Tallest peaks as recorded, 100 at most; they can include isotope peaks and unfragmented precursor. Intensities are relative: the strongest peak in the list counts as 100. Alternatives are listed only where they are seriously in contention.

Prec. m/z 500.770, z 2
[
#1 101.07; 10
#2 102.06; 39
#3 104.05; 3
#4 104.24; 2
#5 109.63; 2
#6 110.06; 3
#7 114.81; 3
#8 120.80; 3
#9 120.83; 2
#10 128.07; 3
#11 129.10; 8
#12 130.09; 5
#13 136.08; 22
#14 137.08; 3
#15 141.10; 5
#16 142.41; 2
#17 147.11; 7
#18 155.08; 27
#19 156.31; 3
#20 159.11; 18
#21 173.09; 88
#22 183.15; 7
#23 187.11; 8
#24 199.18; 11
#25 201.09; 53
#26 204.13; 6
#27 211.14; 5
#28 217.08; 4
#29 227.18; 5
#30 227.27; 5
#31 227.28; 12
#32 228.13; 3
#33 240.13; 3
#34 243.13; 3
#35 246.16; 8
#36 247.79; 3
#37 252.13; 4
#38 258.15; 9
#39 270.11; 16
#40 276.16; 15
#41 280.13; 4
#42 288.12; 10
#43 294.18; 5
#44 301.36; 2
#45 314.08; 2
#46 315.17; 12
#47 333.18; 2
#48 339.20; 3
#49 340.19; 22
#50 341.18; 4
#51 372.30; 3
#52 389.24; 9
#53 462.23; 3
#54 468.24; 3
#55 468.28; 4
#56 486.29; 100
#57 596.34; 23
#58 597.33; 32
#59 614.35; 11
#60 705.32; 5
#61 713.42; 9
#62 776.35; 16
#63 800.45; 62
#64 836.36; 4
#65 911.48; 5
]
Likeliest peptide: AESVQPLEK
Match probability: 99%
Next best: n/a
Chemical formula: C43H73N11O16
Calculated monoisotopic mass: 999.5237 Da
Matched intensity: 76%
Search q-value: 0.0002
Precursor neutral mass: 999.525 Da
Peptide ends: one end was not made by the enzyme
Stretches of unproven order: A1-E2
Annotation: immonium Q 101.07, immonium E 102.06, y1-H2O 129.10, y1-NH3 130.09, y1 147.11, internal-SV-CO 159.11, a2 173.09, internal-PL-CO 183.15, internal-SV 187.11, b2 201.09, internal-PL 211.14, internal-ES 217.08, internal-VQ 228.13, internal-LE 243.13, y2-H2O 258.15, b3-H2O 270.11, y2 276.16, b3 288.12, internal-SVQ 315.17, internal-QPL 339.20, internal-PLE 340.19, y3 389.24, internal-QPLE 468.24, y4-H2O 468.28, y4 486.29, y5-H2O 596.34, y5-NH3 597.33, y5 614.35, y6 713.42, y7 800.45, y8-H2O 911.48

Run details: Digestion: trypsin. Fragmented using HCD.